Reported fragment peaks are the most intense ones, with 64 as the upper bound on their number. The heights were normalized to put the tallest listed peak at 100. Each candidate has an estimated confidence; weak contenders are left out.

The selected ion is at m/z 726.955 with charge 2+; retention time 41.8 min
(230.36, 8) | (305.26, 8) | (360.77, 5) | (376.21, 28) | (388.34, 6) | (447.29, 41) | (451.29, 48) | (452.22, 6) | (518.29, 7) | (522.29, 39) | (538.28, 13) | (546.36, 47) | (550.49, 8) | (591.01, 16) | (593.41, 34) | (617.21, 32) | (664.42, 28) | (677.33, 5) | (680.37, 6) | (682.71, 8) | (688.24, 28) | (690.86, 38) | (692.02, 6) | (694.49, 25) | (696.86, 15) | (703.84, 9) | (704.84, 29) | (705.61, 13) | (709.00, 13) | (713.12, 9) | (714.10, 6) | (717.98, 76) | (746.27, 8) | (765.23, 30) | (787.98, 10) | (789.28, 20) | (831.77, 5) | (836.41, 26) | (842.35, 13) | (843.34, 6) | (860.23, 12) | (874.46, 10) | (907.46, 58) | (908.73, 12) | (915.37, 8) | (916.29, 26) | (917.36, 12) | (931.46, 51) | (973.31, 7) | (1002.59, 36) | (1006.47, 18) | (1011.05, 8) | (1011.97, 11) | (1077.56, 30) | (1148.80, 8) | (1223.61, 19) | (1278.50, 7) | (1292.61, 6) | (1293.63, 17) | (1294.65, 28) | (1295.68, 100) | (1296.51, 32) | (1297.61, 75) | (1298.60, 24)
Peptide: (tmtpro)-AAVAATAAAK(tmtpro) (prob. 99%)
Calculated mass: 1451.8957 Da
Bonds covered: 9 of 9
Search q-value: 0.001
Observed mass: 1451.895 Da
Residues the ladder does not order: none
Identified fragments: 376.21 is b1, 447.29 is b2, 451.29 is y1, 452.22 is y1 13C, 518.29 is a3, 522.29 is y2, 546.36 is b3, 593.41 is y3, 617.21 is b4, 664.42 is y4, 688.24 is b5, 717.98 is prec-H2O^2, 765.23 is y5, 789.28 is b6, 836.41 is y6, 842.35 is b7-H2O, 843.34 is b7-H2O 13C, 907.46 is y7, 931.46 is b8, 1002.59 is b9, 1006.47 is y8, 1077.56 is y9

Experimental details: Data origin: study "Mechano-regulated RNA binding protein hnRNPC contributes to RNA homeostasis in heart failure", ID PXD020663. Sample species: Homo sapiens. Protease used: trypsin. Setup: Orbitrap Fusion Lumos, CID. The fragment scans are low resolution (about ±0.5 m/z).